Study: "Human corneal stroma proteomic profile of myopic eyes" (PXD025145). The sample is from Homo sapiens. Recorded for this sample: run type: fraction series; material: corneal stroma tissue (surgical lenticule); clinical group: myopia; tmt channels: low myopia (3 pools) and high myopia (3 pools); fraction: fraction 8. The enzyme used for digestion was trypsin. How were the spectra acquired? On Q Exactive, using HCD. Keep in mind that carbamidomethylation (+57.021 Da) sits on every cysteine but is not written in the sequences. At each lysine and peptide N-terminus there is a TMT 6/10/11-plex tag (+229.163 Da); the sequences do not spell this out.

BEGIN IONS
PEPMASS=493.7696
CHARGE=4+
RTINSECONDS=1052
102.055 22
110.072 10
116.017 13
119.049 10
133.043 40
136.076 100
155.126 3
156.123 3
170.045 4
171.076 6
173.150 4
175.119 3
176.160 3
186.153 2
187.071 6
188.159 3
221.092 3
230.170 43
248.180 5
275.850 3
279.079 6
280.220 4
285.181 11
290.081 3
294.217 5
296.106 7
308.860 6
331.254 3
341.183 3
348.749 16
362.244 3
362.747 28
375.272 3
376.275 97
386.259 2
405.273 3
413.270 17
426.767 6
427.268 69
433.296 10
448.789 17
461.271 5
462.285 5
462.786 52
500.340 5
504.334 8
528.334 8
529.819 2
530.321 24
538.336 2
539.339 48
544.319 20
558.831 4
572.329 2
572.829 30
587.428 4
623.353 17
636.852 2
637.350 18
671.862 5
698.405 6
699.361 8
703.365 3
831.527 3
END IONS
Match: KHEAYGECYK (99%)
Formula: C80[13C]12H141N18[15N]3O24S; Calculated monoisotopic mass: 1971.0493 Da; Precursor error: +0.0 ppm; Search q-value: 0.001; Source protein: Collagen alpha-2(VI) chain (COL6A2, P12110)
Interpreted peaks:
m/z 102.055: imm. E
m/z 110.072: imm. H
m/z 133.043: imm. C(cam)
m/z 136.076: imm. Y
m/z 187.071: int. GE
m/z 221.092: int. YG
m/z 230.170: cleaved tag
m/z 285.181: b3+++
m/z 290.081: int. EC
m/z 294.217: b1++
m/z 308.860: b4+++
m/z 362.747: b2++
m/z 376.275: y1
m/z 427.268: b3++
m/z 462.786: b4++
m/z 539.339: y2
m/z 544.319: b5++
m/z 572.829: b6++
m/z 587.428: b1
m/z 637.350: b7++